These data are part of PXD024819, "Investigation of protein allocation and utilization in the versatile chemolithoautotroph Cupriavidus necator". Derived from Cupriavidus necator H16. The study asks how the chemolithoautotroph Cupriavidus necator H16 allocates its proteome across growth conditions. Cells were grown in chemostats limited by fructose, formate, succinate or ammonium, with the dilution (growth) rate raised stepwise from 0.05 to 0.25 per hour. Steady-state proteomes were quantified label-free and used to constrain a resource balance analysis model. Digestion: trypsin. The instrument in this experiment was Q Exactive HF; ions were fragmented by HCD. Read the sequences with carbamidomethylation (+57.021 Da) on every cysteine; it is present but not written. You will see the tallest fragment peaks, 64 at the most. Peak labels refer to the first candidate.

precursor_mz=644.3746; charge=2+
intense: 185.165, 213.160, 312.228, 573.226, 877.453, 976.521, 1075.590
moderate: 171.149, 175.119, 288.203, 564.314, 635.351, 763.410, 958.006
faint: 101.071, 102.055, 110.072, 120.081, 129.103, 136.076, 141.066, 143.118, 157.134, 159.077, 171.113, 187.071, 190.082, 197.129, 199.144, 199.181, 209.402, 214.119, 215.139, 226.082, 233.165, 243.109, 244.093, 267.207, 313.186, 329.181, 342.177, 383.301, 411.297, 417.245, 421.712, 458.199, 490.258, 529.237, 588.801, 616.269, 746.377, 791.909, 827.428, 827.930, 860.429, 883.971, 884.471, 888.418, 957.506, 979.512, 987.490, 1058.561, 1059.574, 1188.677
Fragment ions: immonium Q at 101.071, immonium E at 102.055, immonium F at 120.081, internal VV-28 at 171.149, y1 at 175.119, a2 at 185.165, internal VV at 199.144, b2 at 213.160, internal VN at 214.119, internal NQ at 243.109, y2 at 288.203, b3 at 312.228, internal VVN at 313.186, internal VNQ at 342.177, a4 at 383.301, b4 at 411.297, y3 at 417.245, y4 at 564.314, y5 at 635.351, y6-17 at 746.377, y6 at 763.410, y7-17 at 860.429, y7 at 877.453, y8 at 976.521, y9-17 at 1058.561, y9-17+i at 1059.574, y9 at 1075.590, y10 at 1188.677
Possible sequences:
1. VLVVNQAFELR (confidence 99%)
Molecular formula: C59H98N16O16 | Monoisotopic mass: 1286.7347 Da | Backbone bonds with an ion: 10 of 10 | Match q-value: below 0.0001 | From protein: Inosine-5'-monophosphate dehydrogenase (guaB, Q0KA41) | Protein positions: 181-191